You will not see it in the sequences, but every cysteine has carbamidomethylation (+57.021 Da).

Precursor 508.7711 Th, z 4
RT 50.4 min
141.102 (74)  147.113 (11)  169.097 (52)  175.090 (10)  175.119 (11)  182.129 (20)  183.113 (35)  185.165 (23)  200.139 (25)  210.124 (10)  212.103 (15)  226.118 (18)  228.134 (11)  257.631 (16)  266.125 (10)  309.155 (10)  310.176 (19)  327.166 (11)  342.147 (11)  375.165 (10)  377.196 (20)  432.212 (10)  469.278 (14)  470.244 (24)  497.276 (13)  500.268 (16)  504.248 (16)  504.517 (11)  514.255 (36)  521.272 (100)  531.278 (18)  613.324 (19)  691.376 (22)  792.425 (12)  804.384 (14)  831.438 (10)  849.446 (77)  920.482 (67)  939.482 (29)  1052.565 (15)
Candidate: QVMASVGAHVLPTQVHMAR
Confidence: very likely
Calculated monoisotopic mass: 2031.0506 Da; Mass error: +2.3 ppm; Matched intensity: 29%; Bond coverage: 7 of 18; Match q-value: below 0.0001; From protein: NADPH-dependent FMN reductase (MXAN_6498, Q1CYA2); Species: Myxococcus xanthus; Neutral mass: 2031.055 Da; Stretches of unproven order: Q1-V2, M3-V10, P12-Q14, M17-A18
Peak annotations: 175.119 -> y1+, 377.196 -> y3+, 514.255 -> y4+, 257.631 -> y4++, 613.324 -> y5+, 939.482 -> y8+, 470.244 -> y8++, 1052.565 -> y9+, 228.134 -> b2+, 210.124 -> b2-H2O+, 342.147 -> b3-NH3+, 432.212 -> b9-H2O++, 200.139 -> a2+, 504.517 -> precursor-NH3++++, 266.125 -> internal GAH, 309.155 -> internal PTQ-H2O, 327.166 -> internal PTQ

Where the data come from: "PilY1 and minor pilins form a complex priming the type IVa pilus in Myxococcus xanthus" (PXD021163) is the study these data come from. Source organism: Myxococcus xanthus DK 1622. Experimental condition: strain: DK1622 derivative. Cleaved with trypsin. Acquired on Q Exactive.